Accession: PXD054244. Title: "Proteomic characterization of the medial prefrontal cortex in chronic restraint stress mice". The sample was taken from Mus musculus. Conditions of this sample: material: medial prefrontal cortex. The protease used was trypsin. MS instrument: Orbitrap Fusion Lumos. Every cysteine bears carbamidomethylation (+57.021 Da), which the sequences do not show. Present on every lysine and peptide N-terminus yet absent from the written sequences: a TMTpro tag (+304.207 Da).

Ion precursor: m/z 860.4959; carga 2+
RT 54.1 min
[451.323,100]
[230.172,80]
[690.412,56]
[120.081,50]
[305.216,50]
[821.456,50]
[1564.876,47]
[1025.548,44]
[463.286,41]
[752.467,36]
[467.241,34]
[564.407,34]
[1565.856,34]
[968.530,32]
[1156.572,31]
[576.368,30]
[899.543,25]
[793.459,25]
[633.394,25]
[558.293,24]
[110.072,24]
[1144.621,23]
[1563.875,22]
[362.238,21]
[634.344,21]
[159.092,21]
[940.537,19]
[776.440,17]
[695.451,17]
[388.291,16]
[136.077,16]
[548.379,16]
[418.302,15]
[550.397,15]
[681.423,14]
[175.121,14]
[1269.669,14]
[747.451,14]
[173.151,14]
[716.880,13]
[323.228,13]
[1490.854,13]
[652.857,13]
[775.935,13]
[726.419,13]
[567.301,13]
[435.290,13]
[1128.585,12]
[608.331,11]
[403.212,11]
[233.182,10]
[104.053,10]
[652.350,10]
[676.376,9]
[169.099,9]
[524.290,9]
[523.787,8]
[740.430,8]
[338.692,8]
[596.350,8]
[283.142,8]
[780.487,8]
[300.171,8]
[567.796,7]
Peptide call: GTLGGMFGMLK [0.99]
Calculated monoisotopic mass: 1718.9709 Da
Error: +3.7 ppm
Cleavages seen: 10 of 10
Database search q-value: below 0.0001
Taxon: Mus musculus
Precursor neutral mass: 1718.977 Da
Labelled peaks: 104.053: imm. M, 120.081: imm. F, 305.216: tag ion, 362.238: b1, 435.290: a2, 451.323: y1, 463.286: b2, 548.379: a3, 564.407: y2, 576.368: b3, 633.394: b4, 690.412: b5, 695.451: y3, 752.467: y4, 793.459: a6, 821.456: b6, 899.543: y5, 968.530: b7, 1025.548: b8, 1144.621: y8, 1156.572: b9, 1269.669: b10